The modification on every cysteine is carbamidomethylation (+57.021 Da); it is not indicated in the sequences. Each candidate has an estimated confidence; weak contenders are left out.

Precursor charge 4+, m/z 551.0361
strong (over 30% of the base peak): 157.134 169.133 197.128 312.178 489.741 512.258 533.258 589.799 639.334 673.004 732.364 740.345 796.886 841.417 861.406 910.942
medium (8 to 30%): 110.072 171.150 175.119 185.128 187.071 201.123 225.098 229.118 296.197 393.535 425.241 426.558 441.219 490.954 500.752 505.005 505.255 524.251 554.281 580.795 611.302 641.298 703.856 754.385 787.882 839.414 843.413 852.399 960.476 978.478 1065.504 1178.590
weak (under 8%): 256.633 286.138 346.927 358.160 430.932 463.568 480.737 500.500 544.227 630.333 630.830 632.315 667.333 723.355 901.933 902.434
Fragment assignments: y1 175.12, y2 312.18, y3 441.22, y4 512.26, y4^2+ 256.63, y5 641.30, y6 754.39, y7 841.42, y8 978.48, y8^2+ 489.74, y9 1065.50, y9^2+ 533.26, y10 1178.59, y10^2+ 589.80, y10^3+ 393.54, y11^2+ 639.33, y11^3+ 426.56, y12^2+ 703.86, y13^2+ 732.36, y14^2+ 796.89, y15^2+ 861.41, y16^2+ 910.94, y17^2+ 960.48, y18^3+ 673.00, y18^4+ 505.01, b2 185.13, y8-18^2+ 480.74, y9-18^2+ 524.25, y10-18^2+ 580.80, y11-18^2+ 630.33, y13-18^2+ 723.36, y14-18^2+ 787.88, y15-18^2+ 852.40, y16-18^2+ 901.93, y16-17^2+ 902.43, a2 157.13, int. PV-28 169.13, int. EG 187.07, int. PV 197.13, int. LS 201.12, int. SH 225.10, int. VE 229.12, int. GEV 286.14, int. PVV 296.20, int. VEE 358.16, int. PVVE 425.24, int. PVVEE 554.28, int. PVVEEG 611.30, imm H 110.07, y18^4+ 13C 505.26, y11-18^2+ 13C 630.83
Best candidate: ALPVVEEGEVLSHSLEAEHR (prob. 0.99)
Molecular formula: C95H153N27O33
Calculated monoisotopic mass: 2200.1124 Da
Precursor mass error: +1.3 ppm
Intensity explained: 91%
Bonds covered: 18 of 19
Protein: Vasculin-like protein 1 (GPBP1L1, Q9HC44)

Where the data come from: Organism of origin: Homo sapiens. The experiment used HCD for fragmentation.